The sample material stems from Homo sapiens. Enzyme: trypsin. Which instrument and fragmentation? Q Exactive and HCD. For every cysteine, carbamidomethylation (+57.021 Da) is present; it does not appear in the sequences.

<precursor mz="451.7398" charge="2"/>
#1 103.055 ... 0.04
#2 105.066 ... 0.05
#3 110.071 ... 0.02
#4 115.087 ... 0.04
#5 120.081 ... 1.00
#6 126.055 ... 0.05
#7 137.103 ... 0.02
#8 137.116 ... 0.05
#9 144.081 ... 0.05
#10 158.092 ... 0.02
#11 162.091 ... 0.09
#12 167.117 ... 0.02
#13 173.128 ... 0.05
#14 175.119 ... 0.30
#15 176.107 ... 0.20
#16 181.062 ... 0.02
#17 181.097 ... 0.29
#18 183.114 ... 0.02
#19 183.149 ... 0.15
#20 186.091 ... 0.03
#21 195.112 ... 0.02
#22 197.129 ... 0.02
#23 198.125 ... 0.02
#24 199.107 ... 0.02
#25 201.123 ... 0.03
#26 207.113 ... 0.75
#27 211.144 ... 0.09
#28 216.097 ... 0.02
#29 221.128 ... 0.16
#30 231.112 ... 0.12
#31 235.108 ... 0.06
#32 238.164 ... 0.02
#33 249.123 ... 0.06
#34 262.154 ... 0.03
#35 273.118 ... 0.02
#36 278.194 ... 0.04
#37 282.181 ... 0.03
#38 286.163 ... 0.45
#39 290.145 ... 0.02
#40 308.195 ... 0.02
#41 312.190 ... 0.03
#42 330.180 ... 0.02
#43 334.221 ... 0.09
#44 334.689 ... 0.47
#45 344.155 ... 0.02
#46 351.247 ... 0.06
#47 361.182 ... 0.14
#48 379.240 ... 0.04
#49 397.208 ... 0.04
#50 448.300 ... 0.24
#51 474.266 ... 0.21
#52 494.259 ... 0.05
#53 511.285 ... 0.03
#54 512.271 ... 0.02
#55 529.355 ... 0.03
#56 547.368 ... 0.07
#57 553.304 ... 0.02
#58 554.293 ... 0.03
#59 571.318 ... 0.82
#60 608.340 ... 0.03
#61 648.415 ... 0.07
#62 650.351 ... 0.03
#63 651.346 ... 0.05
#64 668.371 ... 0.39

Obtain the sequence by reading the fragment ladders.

The 2+ precursor ion, m/z 451.7398, has neutral mass 901.465 Da.

y-ion series, C-terminus onward, starting at 19.018 (water plus a proton):
y1 175.119: +156.101 = R
y2 290.145: +115.026 = D
y3 361.182: +71.037 = A
y4 474.266: +113.084 = L/I
y5 571.318: +97.052 = P
y6 668.371: +97.053 = P
Intact peptide (MH+) less the final y ion: 234.10 = a gap that fits A + Y, or F + S, or H + P (order open)

Result: (234.10 Da)PPLADR, incomplete where a mass is shown. Mass does not tell L from I, so L stands for either.

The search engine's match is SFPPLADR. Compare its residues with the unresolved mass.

Gap 234.10 -> SF (234.100)
The peptide's calculated mass is 901.466 Da.

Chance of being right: 99%
Peak assignments: immonium F (120.081), y1-NH3 (158.092), int. PP-CO (167.117), y1 (175.119), int. PL-CO (183.149), int. PP (195.112), a2 (207.113), int. PL (211.144), b2 (235.108), y2-NH3 (273.118), int. PLA (282.181), y5++ (286.163), y2 (290.145), int. PPL (308.195), y6++ (334.689), y3-NH3 (344.155), y3 (361.182), int. PLAD (397.208), y4 (474.266), int. PPLAD (494.259), y5-H2O (553.304), y5-NH3 (554.293), y5 (571.318), y6-NH3 (651.346), y6 (668.371)